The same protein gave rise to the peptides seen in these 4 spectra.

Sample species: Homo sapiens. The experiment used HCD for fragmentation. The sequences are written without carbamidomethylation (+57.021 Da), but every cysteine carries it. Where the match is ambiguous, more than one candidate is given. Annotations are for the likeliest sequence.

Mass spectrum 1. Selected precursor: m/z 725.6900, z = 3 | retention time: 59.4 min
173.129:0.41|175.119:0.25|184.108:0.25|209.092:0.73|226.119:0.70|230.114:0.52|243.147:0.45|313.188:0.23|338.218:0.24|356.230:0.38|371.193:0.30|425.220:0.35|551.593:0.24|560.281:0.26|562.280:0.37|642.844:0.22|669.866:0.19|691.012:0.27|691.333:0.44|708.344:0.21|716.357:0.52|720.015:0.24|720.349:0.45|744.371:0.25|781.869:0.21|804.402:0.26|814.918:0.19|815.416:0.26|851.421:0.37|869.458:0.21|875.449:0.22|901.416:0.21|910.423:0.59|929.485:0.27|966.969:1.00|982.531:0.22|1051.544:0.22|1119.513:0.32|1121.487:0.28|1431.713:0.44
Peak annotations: b2-NH3 226.119; b2 243.147; int PSK 313.188; b3-H2O 338.218; b3 356.230; int LEQ 371.193; y3 425.220; y4 562.280; y5 691.333; y12++ 716.357; precursor-NH3+++ 720.015; precursor-NH3+++ isotope 720.349; b6 744.371; y13++ 781.869; y6 804.402; y7 875.449; y15-H2O++ 901.416; y15++ 910.423; y16++ 966.969; y9 1119.513; y12 1431.713
Candidate peptides:
#1 NKLEQMPSKEDAIEHFMK - 99%

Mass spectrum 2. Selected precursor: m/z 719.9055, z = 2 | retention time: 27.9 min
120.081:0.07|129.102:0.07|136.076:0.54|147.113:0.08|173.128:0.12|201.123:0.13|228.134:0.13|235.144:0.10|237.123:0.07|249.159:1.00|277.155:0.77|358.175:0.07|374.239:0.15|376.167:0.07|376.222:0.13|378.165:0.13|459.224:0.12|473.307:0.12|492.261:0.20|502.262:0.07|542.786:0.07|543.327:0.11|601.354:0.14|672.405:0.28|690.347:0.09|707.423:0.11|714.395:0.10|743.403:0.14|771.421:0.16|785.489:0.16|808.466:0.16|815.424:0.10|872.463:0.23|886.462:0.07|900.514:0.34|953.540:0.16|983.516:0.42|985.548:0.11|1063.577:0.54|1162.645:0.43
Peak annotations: y1-H2O 129.102; immonium Y 136.076; y1 147.113; int QV 228.134; a2 249.159; b2 277.155; y3 374.239; b3 376.222; int VYD 378.165; y4 473.307; y6 672.405; y7 785.489; y8 900.514; y9 1063.577; y10 1162.645
Candidate peptides:
#1 YIVYDIAQVNLK - 99%

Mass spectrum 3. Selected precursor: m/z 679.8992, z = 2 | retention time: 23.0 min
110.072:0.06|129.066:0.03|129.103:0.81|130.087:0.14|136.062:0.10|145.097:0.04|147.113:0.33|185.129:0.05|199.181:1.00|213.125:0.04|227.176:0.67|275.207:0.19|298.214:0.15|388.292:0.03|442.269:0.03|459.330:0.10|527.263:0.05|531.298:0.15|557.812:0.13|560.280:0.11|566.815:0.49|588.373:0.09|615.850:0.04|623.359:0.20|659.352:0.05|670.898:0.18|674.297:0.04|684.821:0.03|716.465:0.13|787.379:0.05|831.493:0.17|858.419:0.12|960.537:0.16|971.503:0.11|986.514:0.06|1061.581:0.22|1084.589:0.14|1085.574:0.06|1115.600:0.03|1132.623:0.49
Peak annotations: y1-H2O 129.103; y1-NH3 130.087; y1 147.113; int LA 185.129; a2 199.181; b2 227.176; y2 275.207; b3 298.214; y3 388.292; int KEAL 442.269; y4 459.330; y9++ 531.298; y10-H2O++ 557.812; y10++ 566.815; y5 588.373; y11++ 623.359; precursor-H2O++ 670.898; y6 716.465; y7 831.493; y8 960.537; b9 971.503; y9 1061.581; b10 1084.589; y10-NH3 1115.600; y10 1132.623
Candidate peptides:
#1 LLATEDKEALKK - 99%

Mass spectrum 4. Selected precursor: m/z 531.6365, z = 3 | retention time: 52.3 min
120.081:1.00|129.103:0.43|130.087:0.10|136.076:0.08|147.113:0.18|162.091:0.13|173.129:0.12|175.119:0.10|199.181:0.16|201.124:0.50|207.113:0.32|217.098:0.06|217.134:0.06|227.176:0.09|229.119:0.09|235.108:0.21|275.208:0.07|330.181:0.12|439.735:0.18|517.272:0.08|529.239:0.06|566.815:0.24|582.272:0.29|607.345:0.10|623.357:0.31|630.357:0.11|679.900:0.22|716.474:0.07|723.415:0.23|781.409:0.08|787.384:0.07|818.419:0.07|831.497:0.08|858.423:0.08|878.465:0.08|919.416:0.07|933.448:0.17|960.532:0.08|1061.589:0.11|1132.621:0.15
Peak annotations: immonium F 120.081; y1-H2O 129.103; y1-NH3 130.087; y1 147.113; int SL-CO 173.129; int LL-CO 199.181; int SL 201.124; a2 207.113; b2-H2O 217.098; int LL 227.176; b2 235.108; y2 275.208; b3-H2O 330.181; y10++ 566.815; y11++ 623.357; y12++ 679.900; y6 716.474; y13++ 723.415; y7 831.497; y8 960.532; y9 1061.589; y10 1132.621
Candidate peptides:
#1 FSLLATEDKEALKK - 99%

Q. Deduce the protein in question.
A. Poly [ADP-ribose] polymerase 1 (PARP1, P09874).

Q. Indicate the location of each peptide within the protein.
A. FSLLATEDKEALKK (184-197), LLATEDKEALKK (186-197), NKLEQMPSKEDAIEHFMK (599-616), YIVYDIAQVNLK (989-1000).

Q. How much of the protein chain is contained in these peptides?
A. 44 of the 1014 residues, or 4%.